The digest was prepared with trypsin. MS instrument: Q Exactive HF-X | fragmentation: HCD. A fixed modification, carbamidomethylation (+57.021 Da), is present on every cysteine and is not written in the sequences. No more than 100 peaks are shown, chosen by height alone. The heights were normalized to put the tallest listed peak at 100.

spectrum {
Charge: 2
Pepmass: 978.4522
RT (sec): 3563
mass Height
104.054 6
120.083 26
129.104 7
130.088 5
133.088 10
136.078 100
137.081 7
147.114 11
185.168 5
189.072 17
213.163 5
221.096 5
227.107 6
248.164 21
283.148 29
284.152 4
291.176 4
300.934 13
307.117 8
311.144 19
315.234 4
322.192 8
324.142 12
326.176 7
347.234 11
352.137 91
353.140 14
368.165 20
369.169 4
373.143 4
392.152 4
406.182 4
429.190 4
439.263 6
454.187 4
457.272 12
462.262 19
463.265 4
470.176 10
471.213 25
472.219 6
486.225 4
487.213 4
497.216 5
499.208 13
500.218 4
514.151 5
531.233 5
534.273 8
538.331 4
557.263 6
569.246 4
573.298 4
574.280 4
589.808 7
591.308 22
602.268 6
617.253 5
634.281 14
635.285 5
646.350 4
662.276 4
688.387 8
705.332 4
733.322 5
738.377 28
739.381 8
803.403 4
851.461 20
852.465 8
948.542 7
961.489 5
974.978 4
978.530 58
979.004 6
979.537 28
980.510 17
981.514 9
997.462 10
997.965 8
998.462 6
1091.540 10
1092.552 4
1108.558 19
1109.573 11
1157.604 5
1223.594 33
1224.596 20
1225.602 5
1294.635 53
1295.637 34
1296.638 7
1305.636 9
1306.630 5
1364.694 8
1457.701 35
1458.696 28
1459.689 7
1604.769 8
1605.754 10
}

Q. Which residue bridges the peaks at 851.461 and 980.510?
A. The match is glutamate (E): gap 129.049, residue mass 129.043.

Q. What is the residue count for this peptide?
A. The peptide is 16 residues long.

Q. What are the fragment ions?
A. [(147.11, "y1 +K"), (248.16, "y2 +T"), (347.23, "y3 +V"), (462.26, "y4 +D"), (591.31, "y5 +E"), (738.38, "y6 +F"), (851.46, "y7 +L"), (980.51, "y8 +E"), (1108.56, "y9 +Q"), (1223.59, "y10 +D"), (1294.64, "y11 +A"), (1457.70, "y12 +Y"), (1604.77, "y13 +F"), (189.07, "b2 +MG"), (352.14, "b3 +Y"), (499.21, "b4 +F"), (662.28, "b5 +Y"), (129.10, "y1-H2O"), (130.09, "y1-NH3"), (573.30, "y5-H2O"), (574.28, "y5-NH3"), (1091.54, "y9-NH3"), (324.14, "a3"), (471.21, "a4"), (634.28, "a5"), (221.10, "int(GY)"), (283.15, "int(YF-CO)"), (311.14, "int(YF)"), (368.17, "int(GYF)"), (373.14, "int(DQE)"), (392.15, "int(FED)"), (486.23, "int(DQEL)"), (531.23, "int(GYFY)"), (104.05, "Imm-M"), (120.08, "Imm-F"), (136.08, "Imm-Y"), (137.08, "Imm-Y isotope"), (284.15, "int(YF-CO) isotope"), (353.14, "b3 isotope"), (369.17, "int(GYF) isotope"), (463.27, "y4 isotope"), (472.22, "a4 isotope"), (635.29, "a5 isotope"), (739.38, "y6 isotope"), (852.47, "y7 isotope"), (981.51, "y8 isotope"), (1092.55, "y9-NH3 isotope"), (1224.60, "y10 isotope"), (1225.60, "y10 2nd isotope"), (1295.64, "y11 isotope"), (1296.64, "y11 2nd isotope"), (1458.70, "y12 isotope"), (1459.69, "y12 2nd isotope")]

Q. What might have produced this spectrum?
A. MGYFYADQELFEDVTK - almost certain

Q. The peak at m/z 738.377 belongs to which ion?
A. Ion: y6. m/z: 738.377. Corresponds to the last 6 residues (FEDVTK), charge 1+.

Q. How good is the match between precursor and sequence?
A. The theoretical m/z is 978.4402, which gives an error of +12.2 ppm.